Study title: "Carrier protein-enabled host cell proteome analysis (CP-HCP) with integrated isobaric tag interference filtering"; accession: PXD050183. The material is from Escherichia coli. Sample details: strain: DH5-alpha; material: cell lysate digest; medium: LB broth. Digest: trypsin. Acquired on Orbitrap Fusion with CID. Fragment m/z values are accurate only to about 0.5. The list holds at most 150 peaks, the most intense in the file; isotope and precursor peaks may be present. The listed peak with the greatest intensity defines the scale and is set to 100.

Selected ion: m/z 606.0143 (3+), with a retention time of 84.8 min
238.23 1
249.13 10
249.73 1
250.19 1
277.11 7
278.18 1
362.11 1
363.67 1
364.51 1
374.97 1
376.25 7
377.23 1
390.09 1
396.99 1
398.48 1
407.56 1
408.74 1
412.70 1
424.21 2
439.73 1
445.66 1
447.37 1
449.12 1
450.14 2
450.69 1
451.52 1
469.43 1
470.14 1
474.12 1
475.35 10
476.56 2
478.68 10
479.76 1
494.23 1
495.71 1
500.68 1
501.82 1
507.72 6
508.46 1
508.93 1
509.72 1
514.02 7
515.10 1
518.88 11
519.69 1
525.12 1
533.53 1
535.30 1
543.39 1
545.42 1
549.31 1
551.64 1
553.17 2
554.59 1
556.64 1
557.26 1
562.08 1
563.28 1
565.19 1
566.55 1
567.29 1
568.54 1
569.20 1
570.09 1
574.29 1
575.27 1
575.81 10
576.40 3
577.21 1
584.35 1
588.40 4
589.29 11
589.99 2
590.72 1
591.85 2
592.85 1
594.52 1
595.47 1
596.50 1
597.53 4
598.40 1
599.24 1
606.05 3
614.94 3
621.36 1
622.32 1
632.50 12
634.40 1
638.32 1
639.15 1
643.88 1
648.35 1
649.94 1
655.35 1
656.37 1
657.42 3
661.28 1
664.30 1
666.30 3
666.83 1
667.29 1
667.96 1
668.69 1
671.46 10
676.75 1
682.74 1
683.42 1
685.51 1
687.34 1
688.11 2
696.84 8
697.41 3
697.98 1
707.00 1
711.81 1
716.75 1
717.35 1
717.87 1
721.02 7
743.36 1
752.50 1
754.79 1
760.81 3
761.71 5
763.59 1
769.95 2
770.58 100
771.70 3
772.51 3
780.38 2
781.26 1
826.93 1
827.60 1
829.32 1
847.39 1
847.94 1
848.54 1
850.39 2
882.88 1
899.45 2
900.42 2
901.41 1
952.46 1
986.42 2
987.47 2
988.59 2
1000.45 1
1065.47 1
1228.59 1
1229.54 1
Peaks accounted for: 770.58 y(11) 2+, 632.50 y(9) 2+, 518.88 y(7) 2+, 475.35 y(2), 249.13 a(2), 575.81 y(8) 2+, 671.46 b(11) 2+, 696.84 y(10) 2+, 514.02 y(11) 3+, 277.11 b(2), 376.25 y(1), 721.02 b(12) 2+, 588.40 y(3), 666.30 b(5), 614.94 b(10) 2+, 553.17 b(4), 780.38 b(6), 781.26 b(6) isotope, 377.23 y(1) isotope
Top candidate: YIFELNPDHVLVK(+229.16) (firm)
PTMs: a TMT 6/10/11-plex tag on K13
Elemental formula: C84[13C]4H135N18[15N]O22
Calculated monoisotopic mass: 1815.0134 Da
Error: +4.2 ppm
Cleavages seen: 8 of 12
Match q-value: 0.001
From protein: Chaperone protein HtpG (htpG, P0A6Z5)
Species: Escherichia coli
Order not fixed by the main ion series: Y1-I2, P7-V10